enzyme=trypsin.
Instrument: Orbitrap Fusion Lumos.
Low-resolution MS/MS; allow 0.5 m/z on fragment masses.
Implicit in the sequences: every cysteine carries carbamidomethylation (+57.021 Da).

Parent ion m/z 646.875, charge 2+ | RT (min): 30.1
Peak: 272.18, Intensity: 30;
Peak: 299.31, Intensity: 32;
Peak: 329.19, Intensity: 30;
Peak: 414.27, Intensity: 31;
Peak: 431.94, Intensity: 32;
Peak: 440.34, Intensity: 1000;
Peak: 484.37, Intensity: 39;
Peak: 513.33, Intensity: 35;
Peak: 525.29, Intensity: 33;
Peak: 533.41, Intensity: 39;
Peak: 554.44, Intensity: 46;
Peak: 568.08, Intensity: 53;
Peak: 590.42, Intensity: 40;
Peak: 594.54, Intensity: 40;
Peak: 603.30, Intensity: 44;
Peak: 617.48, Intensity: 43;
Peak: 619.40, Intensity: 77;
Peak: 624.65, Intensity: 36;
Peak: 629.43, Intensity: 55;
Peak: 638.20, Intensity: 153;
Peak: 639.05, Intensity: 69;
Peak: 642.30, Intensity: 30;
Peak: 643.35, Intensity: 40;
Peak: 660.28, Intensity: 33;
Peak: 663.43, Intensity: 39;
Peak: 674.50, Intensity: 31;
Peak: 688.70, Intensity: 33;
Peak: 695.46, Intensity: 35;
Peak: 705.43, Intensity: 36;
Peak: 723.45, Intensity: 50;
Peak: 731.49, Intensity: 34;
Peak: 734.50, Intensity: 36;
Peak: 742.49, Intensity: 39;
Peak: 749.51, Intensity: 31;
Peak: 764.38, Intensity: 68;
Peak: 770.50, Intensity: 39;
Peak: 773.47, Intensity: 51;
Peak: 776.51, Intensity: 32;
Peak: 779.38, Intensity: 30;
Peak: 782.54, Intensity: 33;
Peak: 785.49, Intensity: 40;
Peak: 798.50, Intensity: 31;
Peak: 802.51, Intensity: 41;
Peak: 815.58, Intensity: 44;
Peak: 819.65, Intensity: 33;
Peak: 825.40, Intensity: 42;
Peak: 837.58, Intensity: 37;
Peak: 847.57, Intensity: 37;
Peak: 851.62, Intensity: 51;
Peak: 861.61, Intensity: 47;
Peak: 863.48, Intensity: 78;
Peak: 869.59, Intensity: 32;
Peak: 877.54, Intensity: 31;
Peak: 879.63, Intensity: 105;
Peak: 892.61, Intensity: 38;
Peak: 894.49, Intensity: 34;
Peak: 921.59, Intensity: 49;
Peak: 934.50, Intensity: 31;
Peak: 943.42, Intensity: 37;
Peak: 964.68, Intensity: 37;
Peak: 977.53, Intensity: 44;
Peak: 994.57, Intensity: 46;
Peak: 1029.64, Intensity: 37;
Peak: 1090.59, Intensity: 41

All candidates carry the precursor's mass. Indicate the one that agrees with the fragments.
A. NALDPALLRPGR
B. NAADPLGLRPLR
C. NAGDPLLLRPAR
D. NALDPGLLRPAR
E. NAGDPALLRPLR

It is A, NALDPALLRPGR. Series b and y, matched ions: 10 for A, 3 for B, 2 for C, 8 for D and 2 for E.

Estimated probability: 99%
Peaks accounted for: b3 at 299.31; y3 at 329.19; b4 at 414.27; y8++ at 440.34; prec-H2O++ at 638.20; b7 at 695.46; y7 at 782.54; y8 at 879.63; b9 at 964.68; y9-NH3 at 977.53; y9 at 994.57